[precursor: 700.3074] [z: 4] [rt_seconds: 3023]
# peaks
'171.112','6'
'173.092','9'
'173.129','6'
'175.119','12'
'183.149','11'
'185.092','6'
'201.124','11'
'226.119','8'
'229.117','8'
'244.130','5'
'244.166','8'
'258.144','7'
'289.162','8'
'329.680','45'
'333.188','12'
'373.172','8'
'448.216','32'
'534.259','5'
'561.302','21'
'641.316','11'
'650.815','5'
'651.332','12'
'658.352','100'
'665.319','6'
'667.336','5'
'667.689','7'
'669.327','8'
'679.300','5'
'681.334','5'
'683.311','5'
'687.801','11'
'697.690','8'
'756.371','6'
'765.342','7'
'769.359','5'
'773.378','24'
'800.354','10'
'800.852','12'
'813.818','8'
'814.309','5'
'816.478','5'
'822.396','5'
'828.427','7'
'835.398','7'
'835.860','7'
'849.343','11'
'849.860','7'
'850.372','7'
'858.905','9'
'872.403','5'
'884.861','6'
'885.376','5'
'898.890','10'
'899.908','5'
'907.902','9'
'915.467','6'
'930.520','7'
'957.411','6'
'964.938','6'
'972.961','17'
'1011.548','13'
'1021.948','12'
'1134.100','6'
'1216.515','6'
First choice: TAAPS(+79.97)PDRRDSAS(+79.97)PGAASGLDPLDSAR [low] / TAAPSPDRRDS(+79.97)AS(+79.97)PGAASGLDPLDSAR [very low] / TAAPS(+79.97)PDRRDS(+79.97)ASPGAASGLDPLDSAR [very low]
The fragments leave the site open.
Protein match: Potassium/sodium hyperpolarization-activated cyclic nucleotide-gated channel 2 (Hcn2, O88703)
Neutral mass: 2797.200 Da
Marked peaks, assuming the first: 175.119 is y1; 333.188 is y3; 448.216 is y4; 561.302 is y5; 658.352 is y6; 329.680 is y6²⁺; 773.378 is y7; 173.092 is b2; 244.130 is b3; 813.818 is b15²⁺; 849.343 is b16²⁺; 884.861 is b17²⁺; 641.316 is y6-NH3; 226.119 is b3-H2O; 1216.515 is b11-H2O; 687.801 is b13-H3PO4²⁺; 800.354 is b16-H3PO4²⁺; 835.860 is b17-H3PO4²⁺; 907.902 is b19-H3PO4²⁺; 1021.948 is b21-H3PO4²⁺; 171.112 is GL internal; 201.124 is LD-CO internal; 229.117 is LD internal; 258.144 is SGL internal; 373.172 is SGLD internal; 800.852 is b16-H3PO4²⁺ 13C

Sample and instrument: The sample was taken from Mus musculus. Sample details: strain: C57; material: sensorimotor cortex homogenate; treatment: monomeric alpha-synuclein (control); time: 3 months post-injection; extract: phosphopeptide enrichment (PolyMAC). The digesting enzyme was trypsin. Mass spectrometer Orbitrap Fusion Lumos, fragmentation HCD.